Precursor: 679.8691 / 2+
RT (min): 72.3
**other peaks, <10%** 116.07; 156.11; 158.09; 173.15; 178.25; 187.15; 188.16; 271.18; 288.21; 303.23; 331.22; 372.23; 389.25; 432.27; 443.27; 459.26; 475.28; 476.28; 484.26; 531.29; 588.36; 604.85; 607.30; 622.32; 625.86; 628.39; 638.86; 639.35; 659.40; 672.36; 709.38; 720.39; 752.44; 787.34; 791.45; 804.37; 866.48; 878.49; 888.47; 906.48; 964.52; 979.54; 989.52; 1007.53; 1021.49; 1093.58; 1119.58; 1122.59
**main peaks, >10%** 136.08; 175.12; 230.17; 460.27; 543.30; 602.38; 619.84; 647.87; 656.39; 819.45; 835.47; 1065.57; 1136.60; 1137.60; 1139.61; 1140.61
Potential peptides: {"[+229.1629]-TEM[+15.9949]IYSTLR": "99%"}
Modifications: a TMT 6/10/11-plex tag on the N-terminus and oxidation on M3; Intensity explained: 56%; Source protein: Transcriptional regulator, GntR family (Dhaf_2044, B8FRU3); Location: 14-22; Residues whose order the peaks leave open: none
Peak assignments:
136.08	Y immonium
158.09	y1-NH3
175.12	y1
230.17	whole tag
271.18	y2-NH3
288.21	y2
303.23	a1
331.22	b1
372.23	y3-NH3
389.25	y3
432.27	a2
459.26	y4-NH3
460.27	b2
476.28	y4
543.30	b3-CH4SO
607.30	b3
622.32	y5-NH3
639.35	y5
647.87	parent-CH4SO(2+)
656.39	b4-CH4SO
720.39	b4
752.44	y6
819.45	b5-CH4SO
835.47	y7-CH4SO
906.48	b6-CH4SO
964.52	y8-CH4SO
1007.53	b7-CH4SO

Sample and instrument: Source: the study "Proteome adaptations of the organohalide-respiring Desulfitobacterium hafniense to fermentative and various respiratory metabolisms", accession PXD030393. Species of origin: Desulfitobacterium hafniense DCB-2. Sample details: strain: DCB-2; material: cells; extract: OFF-Gel peptide fraction; fraction: 06. For digestion, trypsin was used. The instrument in this experiment was Orbitrap Fusion Lumos; ions were fragmented by HCD.